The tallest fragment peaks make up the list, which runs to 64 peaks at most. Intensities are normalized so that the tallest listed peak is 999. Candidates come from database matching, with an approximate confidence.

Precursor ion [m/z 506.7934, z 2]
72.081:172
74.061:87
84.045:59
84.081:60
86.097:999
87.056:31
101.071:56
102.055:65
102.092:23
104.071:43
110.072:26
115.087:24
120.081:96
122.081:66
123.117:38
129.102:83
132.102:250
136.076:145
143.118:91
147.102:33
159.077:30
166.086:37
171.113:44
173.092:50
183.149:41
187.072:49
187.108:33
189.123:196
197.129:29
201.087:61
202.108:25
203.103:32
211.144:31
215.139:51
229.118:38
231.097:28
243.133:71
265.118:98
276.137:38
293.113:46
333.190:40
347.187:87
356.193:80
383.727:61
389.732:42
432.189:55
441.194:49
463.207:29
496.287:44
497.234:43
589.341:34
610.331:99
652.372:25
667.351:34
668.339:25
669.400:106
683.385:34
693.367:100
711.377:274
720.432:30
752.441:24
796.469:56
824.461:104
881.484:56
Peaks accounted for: imm(L/I) 86.097, b6 711.377, y1 132.102, y2 189.123, b7 824.461, b6-H2O 693.367, b5 610.331, b6-H2O^2 347.187, imm(T) 74.061, b6^2 356.193, imm(E) 102.055, imm(E-H2O) 84.045, b8 881.484, a7 796.469, int TI 215.139, y2-H2O 171.113, b4 496.287, int PL-CO 183.149, a6 683.385, int PL 211.144, imm(N) 87.056, int TI-H2O 197.129
ID: REPLNTIGL
Confidence: almost certain, 99%
Modified residues: none
Formula: C44H77N13O14
Theoretical neutral mass: 1011.5713 Da
Bonds covered: 5 of 8
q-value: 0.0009
Protein's organism: Homo sapiens
Neutral mass: 1011.572 Da
Order taken from the database: R1-L4

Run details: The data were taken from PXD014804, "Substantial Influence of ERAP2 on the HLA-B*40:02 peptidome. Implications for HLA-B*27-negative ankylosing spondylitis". Biological source: Homo sapiens. Conditions of this sample: strain: HMy2.C1R transfected with HLA-B*40:02; material: B lymphoblastoid cells; extract: HLA class I-bound peptides (W6/32 immunoaffinity, acid elution). No protease was added before measurement. The mass spectrometer used was Q Exactive, with HCD as the fragmentation method.